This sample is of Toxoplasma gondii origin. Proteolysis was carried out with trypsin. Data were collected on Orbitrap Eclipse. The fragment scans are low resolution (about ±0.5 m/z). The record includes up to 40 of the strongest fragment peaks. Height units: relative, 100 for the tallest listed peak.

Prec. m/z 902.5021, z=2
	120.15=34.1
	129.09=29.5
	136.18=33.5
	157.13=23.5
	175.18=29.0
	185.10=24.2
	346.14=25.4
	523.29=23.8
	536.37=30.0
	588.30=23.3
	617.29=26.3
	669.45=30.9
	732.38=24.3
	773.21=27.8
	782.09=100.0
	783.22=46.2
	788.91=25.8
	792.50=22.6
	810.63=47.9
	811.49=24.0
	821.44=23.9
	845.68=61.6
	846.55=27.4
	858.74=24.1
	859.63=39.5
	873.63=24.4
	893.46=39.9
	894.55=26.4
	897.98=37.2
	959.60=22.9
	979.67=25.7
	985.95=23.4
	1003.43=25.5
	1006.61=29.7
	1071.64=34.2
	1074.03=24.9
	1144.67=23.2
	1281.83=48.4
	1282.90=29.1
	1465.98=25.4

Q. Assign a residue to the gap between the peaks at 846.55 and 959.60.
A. Observed 113.05, residue mass 113.08, matched to leucine or isoleucine (L/I).

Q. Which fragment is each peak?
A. y1 +R = 175.18, y5 = 588.30, y8 +SVA = 845.68, y10 +LL = 1071.64, y10(2+) = 536.37, y12 +PL = 1281.83, y14 +PS = 1465.98, y15(2+) +P = 782.09, y16(2+) +G = 810.63, b2 +SP = 185.10, b6 = 523.29, b9 +PLL = 846.55, b10 +L = 959.60, y15-H2O(2+) = 773.21, a2 = 157.13, p-H2O(2+) = 893.46, y12 isotope = 1282.90

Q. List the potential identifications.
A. SPGPPSPLLLSVAGDQLR 99%

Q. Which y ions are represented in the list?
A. y1, y5, y8, y10, y12, y14, y15 and y16.

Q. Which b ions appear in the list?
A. b2, b6, b9 and b10.

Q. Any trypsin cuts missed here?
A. None present.

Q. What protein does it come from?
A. Uncharacterized protein (TGME49_236930, S8ET97), residues 1502 to 1519.